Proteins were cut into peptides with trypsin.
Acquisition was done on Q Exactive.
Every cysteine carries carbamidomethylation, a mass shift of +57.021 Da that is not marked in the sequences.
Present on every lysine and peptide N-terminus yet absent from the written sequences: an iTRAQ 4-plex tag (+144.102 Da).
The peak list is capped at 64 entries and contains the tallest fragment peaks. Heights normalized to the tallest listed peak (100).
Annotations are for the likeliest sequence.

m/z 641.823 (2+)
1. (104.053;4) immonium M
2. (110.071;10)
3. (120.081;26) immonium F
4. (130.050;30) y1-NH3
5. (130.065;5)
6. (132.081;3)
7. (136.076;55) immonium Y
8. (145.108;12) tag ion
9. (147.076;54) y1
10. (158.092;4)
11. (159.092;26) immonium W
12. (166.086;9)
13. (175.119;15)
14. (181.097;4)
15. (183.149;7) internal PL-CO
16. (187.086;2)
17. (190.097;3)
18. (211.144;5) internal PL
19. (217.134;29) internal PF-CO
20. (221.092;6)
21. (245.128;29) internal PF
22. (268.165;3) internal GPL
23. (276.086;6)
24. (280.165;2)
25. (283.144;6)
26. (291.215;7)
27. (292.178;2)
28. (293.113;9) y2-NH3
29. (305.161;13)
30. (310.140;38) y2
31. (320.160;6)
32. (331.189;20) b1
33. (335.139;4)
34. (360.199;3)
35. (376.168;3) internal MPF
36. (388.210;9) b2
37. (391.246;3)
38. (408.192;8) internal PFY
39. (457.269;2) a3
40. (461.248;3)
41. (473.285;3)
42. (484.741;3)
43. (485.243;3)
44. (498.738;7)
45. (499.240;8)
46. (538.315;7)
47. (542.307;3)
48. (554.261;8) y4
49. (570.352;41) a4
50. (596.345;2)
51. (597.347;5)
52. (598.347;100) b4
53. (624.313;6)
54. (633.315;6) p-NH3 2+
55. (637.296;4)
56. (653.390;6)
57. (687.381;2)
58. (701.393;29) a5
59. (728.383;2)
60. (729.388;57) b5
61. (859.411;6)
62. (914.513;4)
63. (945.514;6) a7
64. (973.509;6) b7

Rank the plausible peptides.
1. WGPLMPFYQ: confident, 99%

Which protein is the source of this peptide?
Protein SPMIP9 (Spmip9, Q9DAG4), residues 172 to 180.

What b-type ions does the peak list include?
b1, b2, b4, b5 and b7.